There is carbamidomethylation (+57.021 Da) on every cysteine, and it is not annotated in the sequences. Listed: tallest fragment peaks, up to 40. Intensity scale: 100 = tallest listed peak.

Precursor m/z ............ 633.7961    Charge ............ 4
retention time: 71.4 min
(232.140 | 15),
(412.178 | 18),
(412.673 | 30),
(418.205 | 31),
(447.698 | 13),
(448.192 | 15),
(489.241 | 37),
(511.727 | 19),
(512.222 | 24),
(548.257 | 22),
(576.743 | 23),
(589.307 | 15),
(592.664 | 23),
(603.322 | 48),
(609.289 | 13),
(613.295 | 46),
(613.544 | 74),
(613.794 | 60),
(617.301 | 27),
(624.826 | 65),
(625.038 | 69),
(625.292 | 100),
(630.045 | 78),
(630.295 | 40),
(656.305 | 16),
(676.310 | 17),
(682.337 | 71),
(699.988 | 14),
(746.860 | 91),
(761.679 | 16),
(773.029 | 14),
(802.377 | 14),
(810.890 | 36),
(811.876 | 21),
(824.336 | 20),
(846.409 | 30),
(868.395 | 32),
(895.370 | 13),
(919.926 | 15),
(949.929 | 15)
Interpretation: QSVNHQM(ox)AQEDAQRLYQAGEGR
Estimated confidence: almost certain
PTMs: oxidation on M7 | Formula: C102H162N36O38S | Precursor error: -0.7 ppm | Cleavages seen: 13 of 21 | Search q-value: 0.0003 | Protein match: Annexin A7 (Anxa7, Q07076) | Location: 310-331 | Measured neutral mass: 2531.155 Da
Peak annotations: 232.140 -> y2, 418.205 -> y4, 489.241 -> y5, 617.301 -> y6, 589.307 -> y10²⁺, 624.826 -> y11²⁺, 682.337 -> y12²⁺, 746.860 -> y13²⁺, 810.890 -> y14²⁺, 846.409 -> y15²⁺, 919.926 -> y16²⁺, 656.305 -> y17³⁺, 773.029 -> y20³⁺, 802.377 -> y14-NH3²⁺, 412.178 -> b4-NH3, 548.257 -> b5-H2O, 676.310 -> b6-H2O, 824.336 -> b7-NH3, 412.673 -> b7-NH3²⁺, 895.370 -> b8-NH3, 447.698 -> b8-H2O²⁺, 448.192 -> b8-NH3²⁺, 511.727 -> b9-H2O²⁺, 512.222 -> b9-NH3²⁺, 576.743 -> b10-NH3²⁺, 868.395 -> b15-NH3²⁺, 949.929 -> b16-NH3²⁺

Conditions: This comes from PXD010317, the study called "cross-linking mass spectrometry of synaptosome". Organism of origin: Mus musculus. Sample conditions: run type: fraction series; strain: C57BL/6; material: hippocampus; extract: synaptosome fraction; treatment: DSSO cross-linking; fraction: SCX fraction 19. The enzyme used for digestion was trypsin. These are CID spectra acquired on LTQ Orbitrap Elite.